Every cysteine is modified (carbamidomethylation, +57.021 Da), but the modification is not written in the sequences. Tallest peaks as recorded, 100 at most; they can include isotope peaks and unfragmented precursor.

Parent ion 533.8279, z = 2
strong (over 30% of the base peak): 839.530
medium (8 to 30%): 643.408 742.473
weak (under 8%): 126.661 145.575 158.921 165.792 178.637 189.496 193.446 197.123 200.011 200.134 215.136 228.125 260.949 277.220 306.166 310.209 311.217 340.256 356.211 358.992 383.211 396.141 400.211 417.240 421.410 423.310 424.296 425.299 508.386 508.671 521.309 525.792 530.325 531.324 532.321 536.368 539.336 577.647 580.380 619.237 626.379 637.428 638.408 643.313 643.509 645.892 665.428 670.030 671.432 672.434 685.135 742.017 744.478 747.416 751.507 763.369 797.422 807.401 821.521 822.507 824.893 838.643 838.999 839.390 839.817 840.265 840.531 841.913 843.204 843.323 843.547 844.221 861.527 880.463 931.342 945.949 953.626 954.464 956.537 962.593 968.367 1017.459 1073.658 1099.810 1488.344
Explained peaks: y3 (417.240), y4 (530.325), y5 (643.408), y6 (742.473), y7 (839.530), y3-NH3 (400.211), y5-NH3 (626.379), y7-H2O (821.521), y7-NH3 (822.507), a2 (200.134), internal IPV (310.209), internal LLL (340.256), y4 M+1 (531.324), y7 M+1 (840.531)
Peptide call: NIPVLLLER (firm, 99%)
Mods: none | Chemical formula: C49H87N13O13 | Calculated mass: 1065.6546 Da | Mass error: -12.5 ppm | Share of listed intensity explained: 84% | Bonds covered: 5 of 8 | Protein: Fumarate reductase (PDIGIT_LOCUS13751, A0A9W4UTA1) | Location: 94-102 | Taxon: Periconia digitata | Peptide ends: one end was not made by the enzyme

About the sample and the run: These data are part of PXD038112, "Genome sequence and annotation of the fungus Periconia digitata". Origin (species): Periconia digitata. Conditions of this sample: strain: Y3 (CNCM I-4278); material: mycelium. Proteins were cut into peptides with trypsin. The measurements were made on timsTOF Pro.